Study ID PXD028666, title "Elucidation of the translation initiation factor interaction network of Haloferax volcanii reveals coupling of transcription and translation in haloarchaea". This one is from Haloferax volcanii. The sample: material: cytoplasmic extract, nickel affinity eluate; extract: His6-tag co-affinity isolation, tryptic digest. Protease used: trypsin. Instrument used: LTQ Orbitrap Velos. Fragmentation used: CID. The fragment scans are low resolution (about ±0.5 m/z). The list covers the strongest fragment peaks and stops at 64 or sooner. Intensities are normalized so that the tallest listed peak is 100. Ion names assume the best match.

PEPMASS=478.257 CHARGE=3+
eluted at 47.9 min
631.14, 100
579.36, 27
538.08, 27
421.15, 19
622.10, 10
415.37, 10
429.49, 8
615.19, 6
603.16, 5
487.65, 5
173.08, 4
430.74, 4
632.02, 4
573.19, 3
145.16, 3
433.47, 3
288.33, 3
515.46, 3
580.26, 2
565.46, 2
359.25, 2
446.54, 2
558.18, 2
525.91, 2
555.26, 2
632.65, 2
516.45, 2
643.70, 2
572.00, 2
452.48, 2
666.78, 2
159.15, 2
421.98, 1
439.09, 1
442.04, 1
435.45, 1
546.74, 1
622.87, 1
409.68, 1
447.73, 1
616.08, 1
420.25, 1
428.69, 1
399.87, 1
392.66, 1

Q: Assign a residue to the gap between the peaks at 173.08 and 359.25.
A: The two peaks differ by 186.17; this matches tryptophan (W), residue mass 186.08.

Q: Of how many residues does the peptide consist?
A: Residue count: 12.

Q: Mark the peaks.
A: 288.33 [y2] | 430.74 [y7++] | 538.08 [y9++] | 631.14 [y10++] | 421.15 [y10+++] | 173.08 [b2] | 359.25 [b3] | 622.10 [y10-H2O++] | 415.37 [y10-NH3+++ or y10-H2O+++]

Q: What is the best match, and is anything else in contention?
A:
* TAWTLNNSKEIR, 0.99